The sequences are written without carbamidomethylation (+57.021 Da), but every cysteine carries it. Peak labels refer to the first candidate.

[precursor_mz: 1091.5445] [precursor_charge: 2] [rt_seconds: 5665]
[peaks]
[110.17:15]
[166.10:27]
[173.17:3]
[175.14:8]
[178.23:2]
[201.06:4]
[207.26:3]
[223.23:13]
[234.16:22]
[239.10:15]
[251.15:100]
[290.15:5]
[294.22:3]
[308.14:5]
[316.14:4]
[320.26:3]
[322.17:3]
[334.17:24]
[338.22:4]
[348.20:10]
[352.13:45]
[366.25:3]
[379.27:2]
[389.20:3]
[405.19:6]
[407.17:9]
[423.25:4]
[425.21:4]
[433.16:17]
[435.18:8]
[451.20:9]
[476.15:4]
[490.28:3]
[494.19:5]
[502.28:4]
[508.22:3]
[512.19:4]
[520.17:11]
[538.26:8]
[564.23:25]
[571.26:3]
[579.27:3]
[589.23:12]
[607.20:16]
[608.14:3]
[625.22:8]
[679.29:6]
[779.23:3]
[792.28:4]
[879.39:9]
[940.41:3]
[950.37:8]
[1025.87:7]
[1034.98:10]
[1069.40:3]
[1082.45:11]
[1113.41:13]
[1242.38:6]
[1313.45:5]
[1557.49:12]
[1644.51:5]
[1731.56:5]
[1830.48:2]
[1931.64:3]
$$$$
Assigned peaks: Imm-H = 110.17; y1 = 175.14; a2 = 223.23; b2 = 251.15; y2 = 322.17; b3-H2O = 334.17; b3 = 352.13; a4 = 423.25; b4-H2O = 433.16; y3 = 435.18; b4 = 451.20; b5-H2O = 520.17; b5 = 538.26; y4 = 564.23; b6-H2O = 607.20; b6-H2O iso1 = 608.14; b6 = 625.22; y5 = 679.29; y13^2 = 779.23; y6 = 792.28; y7 = 879.39; b9 = 940.41; y8 = 950.37; y18^2 = 1034.98; b10 = 1069.40; precursor-H2O^2 = 1082.45; y9 = 1113.41; y11 = 1313.45
First choice: IHTVSSPFAEYASLDELFR (0.99)
Modifications: none
Molecular formula: C100H148N24O31
Precursor mass error: +0.1 ppm
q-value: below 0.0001

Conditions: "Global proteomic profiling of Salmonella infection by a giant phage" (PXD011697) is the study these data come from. The analysed material came from Salmonella phage SPN3US. Conditions of this sample: material: cells; medium: M9CA medium with glucose. Proteolysis: trypsin. The spectra were recorded on Orbitrap Fusion Lumos. Fragment masses are of low resolution, good to about 0.5 m/z.